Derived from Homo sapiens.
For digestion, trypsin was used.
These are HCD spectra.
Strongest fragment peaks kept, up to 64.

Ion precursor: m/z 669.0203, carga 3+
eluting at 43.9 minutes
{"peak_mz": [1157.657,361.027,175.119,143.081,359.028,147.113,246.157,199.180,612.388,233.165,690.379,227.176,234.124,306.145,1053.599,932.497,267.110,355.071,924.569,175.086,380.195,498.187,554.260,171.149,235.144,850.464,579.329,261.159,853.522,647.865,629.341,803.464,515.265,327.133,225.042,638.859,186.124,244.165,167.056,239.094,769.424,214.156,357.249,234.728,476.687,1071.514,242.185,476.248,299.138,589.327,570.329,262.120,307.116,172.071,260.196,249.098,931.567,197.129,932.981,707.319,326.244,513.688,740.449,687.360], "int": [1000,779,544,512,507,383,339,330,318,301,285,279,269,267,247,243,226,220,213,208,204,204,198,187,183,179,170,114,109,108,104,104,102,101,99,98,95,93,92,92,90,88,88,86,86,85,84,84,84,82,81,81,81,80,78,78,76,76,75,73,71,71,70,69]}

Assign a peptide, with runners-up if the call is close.
[Carbamyl]-VYYLEHPEKLTLTEAR
Reliability: 0.99

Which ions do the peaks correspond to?
y1 175.119
y2 246.157
y4 476.248
y5 589.327
y6 690.379
y7 803.464
y8 931.567
y10 1157.657
y10²⁺ 579.329
y11²⁺ 647.865
y14²⁺ 850.464
b1 143.081
b2 306.145
y10-H2O²⁺ 570.329
y11-H2O²⁺ 638.859
internal LEH 380.195

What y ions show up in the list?
y1, y2, y4, y5, y6, y7, y8, y10, y11 and y14.

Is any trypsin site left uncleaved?
Missed cleavage count: 1; located after K9.

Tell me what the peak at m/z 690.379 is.
m/z 690.379, ion y6, the last 6 residues (TLTEAR), charge 1+.

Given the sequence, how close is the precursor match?
The deviation from the calculated m/z of 669.0178 is +3.7 ppm.